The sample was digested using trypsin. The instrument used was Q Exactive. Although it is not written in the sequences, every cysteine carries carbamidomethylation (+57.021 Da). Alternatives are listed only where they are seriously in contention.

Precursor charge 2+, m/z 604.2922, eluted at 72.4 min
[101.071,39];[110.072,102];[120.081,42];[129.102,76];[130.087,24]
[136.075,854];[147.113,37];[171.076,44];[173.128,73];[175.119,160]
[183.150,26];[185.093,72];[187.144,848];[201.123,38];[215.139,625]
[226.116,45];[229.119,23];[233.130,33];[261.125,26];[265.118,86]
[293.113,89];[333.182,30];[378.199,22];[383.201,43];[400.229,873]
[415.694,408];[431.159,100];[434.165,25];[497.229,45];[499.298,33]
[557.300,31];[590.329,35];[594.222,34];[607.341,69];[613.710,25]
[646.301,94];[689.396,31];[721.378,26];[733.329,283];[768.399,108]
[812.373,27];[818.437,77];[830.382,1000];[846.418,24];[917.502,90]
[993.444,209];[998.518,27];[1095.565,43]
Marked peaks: 175.12 (y1); 400.23 (y3); 646.30 (y5); 733.33 (y6); 830.38 (y7); 415.69 (y7^2+); 993.44 (y8); 497.23 (y8^2+); 215.14 (b2); 378.20 (b3); 383.20 (y3-NH3); 812.37 (y7-H2O); 187.14 (a2); 185.09 (int(PS)); 226.12 (int(PQ)); 233.13 (int(YP-CO)); 261.13 (int(YP)); 431.16 (int(PSMD)); 101.07 (imm(Q)); 136.08 (imm(Y))
Top hit: TLYPSMDPQR, high, 99%
Modified residues: none; Precursor mass error: -0.4 ppm; Explained intensity: 81%; Backbone bonds with an ion: 6 of 9; Precursor neutral mass: 1206.570 Da; Order not fixed by the main ion series: T1-L2, M6-D7, P8-Q9